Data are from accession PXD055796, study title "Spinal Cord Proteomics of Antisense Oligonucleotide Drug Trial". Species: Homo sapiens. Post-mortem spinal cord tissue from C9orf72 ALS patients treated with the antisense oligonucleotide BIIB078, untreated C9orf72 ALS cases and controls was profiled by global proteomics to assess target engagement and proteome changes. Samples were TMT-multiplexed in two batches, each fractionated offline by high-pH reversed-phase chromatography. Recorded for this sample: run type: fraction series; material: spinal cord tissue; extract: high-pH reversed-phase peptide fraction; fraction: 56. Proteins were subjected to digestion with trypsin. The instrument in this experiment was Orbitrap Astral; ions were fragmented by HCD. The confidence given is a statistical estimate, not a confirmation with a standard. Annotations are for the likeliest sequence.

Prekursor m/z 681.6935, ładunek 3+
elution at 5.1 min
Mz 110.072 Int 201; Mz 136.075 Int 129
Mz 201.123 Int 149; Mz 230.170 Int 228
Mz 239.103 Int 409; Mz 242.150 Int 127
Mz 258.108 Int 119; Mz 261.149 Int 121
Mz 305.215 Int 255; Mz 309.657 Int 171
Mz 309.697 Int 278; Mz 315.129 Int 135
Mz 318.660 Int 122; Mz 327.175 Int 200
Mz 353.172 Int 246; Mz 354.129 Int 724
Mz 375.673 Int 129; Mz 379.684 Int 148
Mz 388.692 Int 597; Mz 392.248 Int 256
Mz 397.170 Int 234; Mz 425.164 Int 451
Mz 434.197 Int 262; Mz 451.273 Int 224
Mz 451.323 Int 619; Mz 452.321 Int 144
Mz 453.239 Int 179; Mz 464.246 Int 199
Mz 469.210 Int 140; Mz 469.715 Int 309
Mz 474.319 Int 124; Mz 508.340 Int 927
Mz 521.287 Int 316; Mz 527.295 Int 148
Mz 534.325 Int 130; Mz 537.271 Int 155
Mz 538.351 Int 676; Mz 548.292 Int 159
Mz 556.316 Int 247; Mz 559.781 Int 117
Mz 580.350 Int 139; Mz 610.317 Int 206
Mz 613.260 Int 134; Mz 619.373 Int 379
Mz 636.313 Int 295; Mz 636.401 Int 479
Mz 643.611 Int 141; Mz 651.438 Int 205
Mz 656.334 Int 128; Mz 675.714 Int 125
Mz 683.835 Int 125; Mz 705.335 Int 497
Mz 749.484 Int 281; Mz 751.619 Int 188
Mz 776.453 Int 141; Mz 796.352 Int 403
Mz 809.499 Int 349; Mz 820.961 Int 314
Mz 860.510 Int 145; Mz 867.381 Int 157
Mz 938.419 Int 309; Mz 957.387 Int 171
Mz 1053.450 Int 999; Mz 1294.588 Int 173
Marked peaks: 451.323 (y1 +K(tmtpro)), 508.340 (y2 +G), 636.401 (y3 +Q), 749.484 (y4 +L), 392.248 (b1 +(tmtpro)-S), 521.287 (b2 +E), 636.313 (b3 +D), 796.352 (b4 +C(cam)), 867.381 (b5 +A), 938.419 (b6 +A), 1053.450 (b7 +D), 1294.588 (b9 +LQ), 619.373 (y3-NH3), 860.510 (y5-NH3), 258.108 (int. AAD), 305.215 (whole tag)
Call: (tmtpro)-SEDC(cam)AADLQLQGK(tmtpro) 0.99
Modified residues: a TMTpro tag on the N-terminus, carbamidomethylation on C4 and a TMTpro tag on K13 | Formula: C73[13C]14H145N19[15N]4O30S | Calculated mass: 2042.0600 Da | Matched intensity: 36% | Cleavages seen: 11 of 12 | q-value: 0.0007 | Taxon: Homo sapiens